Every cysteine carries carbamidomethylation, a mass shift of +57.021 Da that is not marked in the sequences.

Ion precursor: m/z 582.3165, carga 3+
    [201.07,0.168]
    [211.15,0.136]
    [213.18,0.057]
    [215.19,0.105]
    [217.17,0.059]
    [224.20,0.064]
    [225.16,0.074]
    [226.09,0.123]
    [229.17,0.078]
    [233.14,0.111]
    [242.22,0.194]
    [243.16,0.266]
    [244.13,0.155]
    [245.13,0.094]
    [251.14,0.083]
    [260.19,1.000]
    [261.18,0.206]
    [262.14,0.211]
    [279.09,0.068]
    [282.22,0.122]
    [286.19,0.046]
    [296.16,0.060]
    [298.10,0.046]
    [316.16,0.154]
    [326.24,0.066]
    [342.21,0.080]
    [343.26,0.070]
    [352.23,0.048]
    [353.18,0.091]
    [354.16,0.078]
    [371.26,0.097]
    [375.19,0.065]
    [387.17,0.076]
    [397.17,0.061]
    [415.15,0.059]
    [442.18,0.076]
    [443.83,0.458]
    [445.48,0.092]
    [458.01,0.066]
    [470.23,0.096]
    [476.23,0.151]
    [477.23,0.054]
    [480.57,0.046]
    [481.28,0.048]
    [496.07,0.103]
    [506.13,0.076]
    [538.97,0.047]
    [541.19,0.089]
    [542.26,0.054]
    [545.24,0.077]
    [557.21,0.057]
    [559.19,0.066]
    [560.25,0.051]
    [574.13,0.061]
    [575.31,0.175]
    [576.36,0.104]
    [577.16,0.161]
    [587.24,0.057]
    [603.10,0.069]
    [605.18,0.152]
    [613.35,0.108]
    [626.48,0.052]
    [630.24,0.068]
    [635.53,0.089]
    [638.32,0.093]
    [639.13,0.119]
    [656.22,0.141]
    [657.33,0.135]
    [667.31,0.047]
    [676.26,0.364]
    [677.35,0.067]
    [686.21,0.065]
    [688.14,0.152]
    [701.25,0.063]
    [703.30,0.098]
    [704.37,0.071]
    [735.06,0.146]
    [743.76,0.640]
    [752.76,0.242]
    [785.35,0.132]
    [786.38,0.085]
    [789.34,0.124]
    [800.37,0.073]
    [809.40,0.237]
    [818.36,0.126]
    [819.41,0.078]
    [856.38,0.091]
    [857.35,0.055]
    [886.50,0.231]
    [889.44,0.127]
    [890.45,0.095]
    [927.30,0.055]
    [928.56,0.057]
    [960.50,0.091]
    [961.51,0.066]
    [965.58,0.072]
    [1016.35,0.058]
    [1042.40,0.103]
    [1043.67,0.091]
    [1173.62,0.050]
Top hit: KLEVADEAADKVTDLK
Est. probability: 99%
Modified residues: none
Formula: C75H129N19O28
Error: +1.3 ppm
Explained intensity: 43%
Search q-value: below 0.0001
Source protein: Probable spore germination lipoprotein YhcN (yhcN, P54598)
Residues: 80-95
Species: Bacillus subtilis
Ions assigned: y2 at 260.19, y3 at 375.19, y4 at 476.23, y5 at 575.31, y6 at 703.30, y6^2 at 352.23, y7 at 818.36, y8 at 889.44, y8^2 at 445.48, y9 at 960.50, y10^2 at 545.24, y13^2 at 688.14, y15^2 at 809.40, b3 at 371.26, b4 at 470.23, b5 at 541.19, b6 at 656.22, b7 at 785.35, b8 at 856.38, b10 at 1042.40, b12^2 at 635.53, b14^2 at 743.76, y2-NH3 at 243.16, b2-H2O at 224.20, b2-NH3 at 225.16, b3-H2O at 353.18, b2 or y2-H2O at 242.22, y12^2 or b6-H2O at 638.32, y4+i at 477.23, b7+i at 786.38, y7+i at 819.41, b8+i at 857.35, y9+i at 961.51

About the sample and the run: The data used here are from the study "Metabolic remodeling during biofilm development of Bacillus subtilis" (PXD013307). Sampled organism(s): Bacillus subtilis subsp. subtilis NCIB 3610 = ATCC 6051 = DSM 10. Sample details: strain: NCIB 3610; material: pellicle biofilm cells; time: 32 h. The proteins were cleaved with trypsin. The technique used to fragment the peptides was HCD. Fragment tolerance: 0.5 m/z.